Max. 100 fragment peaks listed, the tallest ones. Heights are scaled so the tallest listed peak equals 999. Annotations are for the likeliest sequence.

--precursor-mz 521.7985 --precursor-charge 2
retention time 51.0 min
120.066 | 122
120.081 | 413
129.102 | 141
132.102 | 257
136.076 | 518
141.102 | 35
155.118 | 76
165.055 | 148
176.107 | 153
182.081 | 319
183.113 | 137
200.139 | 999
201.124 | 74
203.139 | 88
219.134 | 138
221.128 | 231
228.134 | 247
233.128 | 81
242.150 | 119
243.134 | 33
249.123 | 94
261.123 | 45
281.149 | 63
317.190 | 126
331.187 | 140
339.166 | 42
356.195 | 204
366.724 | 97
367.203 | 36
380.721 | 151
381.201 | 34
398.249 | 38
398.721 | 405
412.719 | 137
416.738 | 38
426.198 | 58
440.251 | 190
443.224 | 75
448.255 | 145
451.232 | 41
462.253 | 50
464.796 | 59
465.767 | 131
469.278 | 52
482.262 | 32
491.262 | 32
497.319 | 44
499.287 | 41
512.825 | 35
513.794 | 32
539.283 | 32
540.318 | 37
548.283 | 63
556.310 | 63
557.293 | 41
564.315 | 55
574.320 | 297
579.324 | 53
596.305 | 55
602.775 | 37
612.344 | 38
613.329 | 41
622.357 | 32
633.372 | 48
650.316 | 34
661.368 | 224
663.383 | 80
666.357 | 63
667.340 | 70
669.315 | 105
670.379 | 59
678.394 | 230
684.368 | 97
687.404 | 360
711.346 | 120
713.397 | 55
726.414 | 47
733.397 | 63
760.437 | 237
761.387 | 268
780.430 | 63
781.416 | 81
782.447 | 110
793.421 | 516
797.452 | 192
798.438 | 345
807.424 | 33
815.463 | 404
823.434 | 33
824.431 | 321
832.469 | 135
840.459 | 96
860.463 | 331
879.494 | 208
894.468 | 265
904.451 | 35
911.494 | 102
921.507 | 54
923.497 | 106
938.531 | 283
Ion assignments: y1 (132.102) | a2 (200.139) | y2 (203.139) | b2 (228.134) | b3-NH3 (339.166) | b3 (356.195) | KENA internal (443.224) | b4 (469.278) | QIKE internal (499.287) | y5-H2O (556.310) | y5-NH3 (557.293) | y5 (574.320) | y6-NH3 (670.379) | y6 (687.404) | b6 (726.414) | y7-H2O (797.452) | y7-NH3 (798.438) | y7 (815.463) | b7-NH3 (823.434) | b7 (840.459) | b8-NH3 (894.468) | b8 (911.494)
First choice: NLQIKENAL
Estimated confidence: secure
Also possible: none found
PTMs: none
Formula: C45H79N13O15
Precursor mass error: +0.6 ppm
Observed mass: 1041.582 Da
Order not fixed by the main ion series: N1-L2, K5-E6
Probably co-isolated: FTDVRAAVY, 2+, precursor 521.27. Ions: y1 (182.081) | b2 (249.123) | y2 (281.149) | y5 (579.324) | y6 (678.394) | y7 (793.421) | b8 (860.463)

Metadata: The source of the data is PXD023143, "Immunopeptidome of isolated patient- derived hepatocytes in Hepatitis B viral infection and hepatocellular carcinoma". Sample origin: Homo sapiens. Sample details: extract: HLA-I bound peptides (immunoprecipitation). The peptides were measured without protease digestion. Data were collected with HCD fragmentation on Orbitrap Fusion Lumos.